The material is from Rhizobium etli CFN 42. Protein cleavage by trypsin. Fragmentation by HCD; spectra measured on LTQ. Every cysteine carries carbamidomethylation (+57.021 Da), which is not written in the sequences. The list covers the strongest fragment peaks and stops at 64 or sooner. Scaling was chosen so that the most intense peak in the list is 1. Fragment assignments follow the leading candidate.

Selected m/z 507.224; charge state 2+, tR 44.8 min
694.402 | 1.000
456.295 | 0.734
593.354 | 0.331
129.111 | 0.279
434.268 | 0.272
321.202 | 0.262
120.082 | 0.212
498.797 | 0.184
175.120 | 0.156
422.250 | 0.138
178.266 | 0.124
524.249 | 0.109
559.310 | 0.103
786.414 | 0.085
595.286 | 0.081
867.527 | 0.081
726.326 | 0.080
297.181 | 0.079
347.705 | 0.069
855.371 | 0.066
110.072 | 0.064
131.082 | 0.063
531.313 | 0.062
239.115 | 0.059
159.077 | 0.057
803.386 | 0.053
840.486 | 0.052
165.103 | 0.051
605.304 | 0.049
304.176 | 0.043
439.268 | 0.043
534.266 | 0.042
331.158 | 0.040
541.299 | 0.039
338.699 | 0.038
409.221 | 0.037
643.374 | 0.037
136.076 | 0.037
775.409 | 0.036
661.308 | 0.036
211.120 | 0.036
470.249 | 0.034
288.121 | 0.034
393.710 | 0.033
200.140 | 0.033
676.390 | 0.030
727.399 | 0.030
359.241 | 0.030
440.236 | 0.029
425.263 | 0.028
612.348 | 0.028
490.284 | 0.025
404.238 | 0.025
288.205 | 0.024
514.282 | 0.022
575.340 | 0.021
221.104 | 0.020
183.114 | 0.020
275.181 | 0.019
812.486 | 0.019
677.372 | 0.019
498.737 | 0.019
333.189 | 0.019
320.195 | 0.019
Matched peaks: 131.082 is a2+; 136.076 is imm(Y); 159.077 is b2+; 175.120 is y1+; 288.121 is b3+; 409.221 is y3+; 524.249 is y4+; 595.286 is y5+; 726.326 is y6+; 855.371 is y7+
Candidates:
1) SAEMADYAR (0.90)
Modified residues: none | Calculated monoisotopic mass: 1012.4284 Da | Bond coverage: 6 of 8 | Protein match: Methyltransferase protein (RHE_CH00877, Q2KBU8) | Protein's organism: Rhizobium etli